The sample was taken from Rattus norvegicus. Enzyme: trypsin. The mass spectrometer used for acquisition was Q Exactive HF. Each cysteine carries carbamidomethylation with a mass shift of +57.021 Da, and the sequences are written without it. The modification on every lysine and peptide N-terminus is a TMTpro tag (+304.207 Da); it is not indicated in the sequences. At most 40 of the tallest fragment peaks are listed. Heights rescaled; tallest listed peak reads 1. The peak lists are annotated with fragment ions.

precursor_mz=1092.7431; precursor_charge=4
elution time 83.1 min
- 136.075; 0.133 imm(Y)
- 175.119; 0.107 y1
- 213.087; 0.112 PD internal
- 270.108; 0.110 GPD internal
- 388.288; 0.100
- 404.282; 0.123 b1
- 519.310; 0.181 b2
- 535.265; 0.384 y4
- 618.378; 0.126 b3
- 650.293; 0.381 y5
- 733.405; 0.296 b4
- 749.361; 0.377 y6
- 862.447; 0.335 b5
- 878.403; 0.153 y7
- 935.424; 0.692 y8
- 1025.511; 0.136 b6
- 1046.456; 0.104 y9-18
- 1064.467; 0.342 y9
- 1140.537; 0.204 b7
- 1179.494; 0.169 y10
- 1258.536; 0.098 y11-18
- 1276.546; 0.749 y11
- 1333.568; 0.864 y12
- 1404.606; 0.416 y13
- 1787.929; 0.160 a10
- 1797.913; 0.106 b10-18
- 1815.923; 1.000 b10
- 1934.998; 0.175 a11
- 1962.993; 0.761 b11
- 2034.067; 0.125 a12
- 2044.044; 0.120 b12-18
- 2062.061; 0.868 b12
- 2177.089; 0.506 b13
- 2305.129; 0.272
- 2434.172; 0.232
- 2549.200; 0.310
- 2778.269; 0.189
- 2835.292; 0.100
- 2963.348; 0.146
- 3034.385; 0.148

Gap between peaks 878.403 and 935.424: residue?
The gap is 57.021, which matches glycine (G), residue mass 57.021.

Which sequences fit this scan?
VDVDEYDENKFVDEEDGGDGQAGPDEGEVDSCLR
Reliability: 99%

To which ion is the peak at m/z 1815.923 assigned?
The ion b10 gives the peak at m/z 1815.923; it corresponds to the first 10 residues (VDVDEYDENK), charge 1+.

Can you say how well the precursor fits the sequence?
By calculation the m/z is 1092.7430, which means an error of +0.1 ppm.

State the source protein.
Actin-related protein 2/3 complex subunit 5 (Arpc5, Q4KLF8), residues 14 to 47.

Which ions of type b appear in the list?
b1, b2, b3, b4, b5, b6, b7, b10, b11, b12 and b13.